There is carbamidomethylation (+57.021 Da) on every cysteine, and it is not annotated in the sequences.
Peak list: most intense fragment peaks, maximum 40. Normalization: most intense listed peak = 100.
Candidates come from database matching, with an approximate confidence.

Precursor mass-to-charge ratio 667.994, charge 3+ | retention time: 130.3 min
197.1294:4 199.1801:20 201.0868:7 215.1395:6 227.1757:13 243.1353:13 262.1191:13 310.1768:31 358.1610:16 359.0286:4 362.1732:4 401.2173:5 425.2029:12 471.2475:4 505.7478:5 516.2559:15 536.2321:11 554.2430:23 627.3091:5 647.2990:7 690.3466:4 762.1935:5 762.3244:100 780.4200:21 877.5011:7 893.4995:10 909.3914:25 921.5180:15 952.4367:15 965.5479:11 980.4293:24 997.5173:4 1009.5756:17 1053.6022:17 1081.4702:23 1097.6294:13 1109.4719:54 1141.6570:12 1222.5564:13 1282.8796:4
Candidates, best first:
1. [Delta:H(2)C(2)]-RGFEMDFAELLLEDYK (moderate)
Marked peaks: 199.1801: LL-28 internal, 201.0868: AE internal, 215.1395: EL-28 internal, 227.1757: LL internal, 243.1353: EL internal, 310.1768: y2, 358.1610: LED internal, 425.2029: y3, 471.2475: LLED internal, 516.2559: b4, 536.2321: y4-18, 554.2430: y4, 647.2990: b5, 762.3244: b6, 780.4200: y6, 893.4995: y7, 909.3914: b7, 952.4367: a8, 980.4293: b8, 1081.4702: a9, 1109.4719: b9, 1222.5564: b10

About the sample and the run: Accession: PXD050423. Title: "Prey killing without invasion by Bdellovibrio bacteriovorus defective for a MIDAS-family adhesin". Conditions of this sample: organism: Escherichia coli prey with Bdellovibrio bacteriovorus predator; strain: B. bacteriovorus HD100 Δbd0875 on E. coli S17-1; material: empty bdelloplasts enriched by Percoll gradient; genotype: predator deletion of bd0875 (MIDAS adhesin). Enzyme used for proteolysis: trypsin. Note that the data were acquired on Q Exactive with HCD fragmentation.